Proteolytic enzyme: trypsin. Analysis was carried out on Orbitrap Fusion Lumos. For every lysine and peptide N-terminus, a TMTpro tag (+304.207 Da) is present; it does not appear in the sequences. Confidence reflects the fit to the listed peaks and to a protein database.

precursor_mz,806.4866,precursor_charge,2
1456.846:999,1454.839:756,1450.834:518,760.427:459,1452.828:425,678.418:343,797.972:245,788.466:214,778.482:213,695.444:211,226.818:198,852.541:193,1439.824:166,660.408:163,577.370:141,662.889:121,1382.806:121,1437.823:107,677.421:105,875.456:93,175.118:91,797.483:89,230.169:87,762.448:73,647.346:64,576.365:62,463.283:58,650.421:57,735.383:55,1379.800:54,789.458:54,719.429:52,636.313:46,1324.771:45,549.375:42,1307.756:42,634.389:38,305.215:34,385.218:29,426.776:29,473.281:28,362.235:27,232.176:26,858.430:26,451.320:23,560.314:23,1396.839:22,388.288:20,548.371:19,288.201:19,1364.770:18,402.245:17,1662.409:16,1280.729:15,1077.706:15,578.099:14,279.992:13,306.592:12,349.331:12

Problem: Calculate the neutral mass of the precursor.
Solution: Take the m/z, subtract 1.00728, multiply what remains by 2, and you get 1610.959 Da.

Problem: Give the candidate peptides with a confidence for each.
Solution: KDISSANLR, near certain

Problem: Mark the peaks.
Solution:
- 175.12: y1
- 288.20: y2
- 305.22: tag ion
- 385.22: y3-NH3
- 402.25: y3
- 473.28: y4
- 560.31: y5
- 647.35: y6
- 662.89: b7 2+
- 719.43: b8 2+
- 760.43: y7
- 797.48: prec-H2O 2+
- 797.97: prec-NH3 2+
- 852.54: b2
- 858.43: y8-NH3
- 875.46: y8
- 1324.77: b7

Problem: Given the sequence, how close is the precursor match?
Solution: Error -0.9 ppm vs. calculated m/z 806.4873.

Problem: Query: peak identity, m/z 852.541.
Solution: The m/z 852.541 peak is b2, meaning the first 2 residues (KD), charge 1+.

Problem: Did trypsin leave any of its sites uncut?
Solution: 1 missed: after K1.

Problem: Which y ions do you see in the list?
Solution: y1, y2, y3, y4, y5, y6, y7 and y8.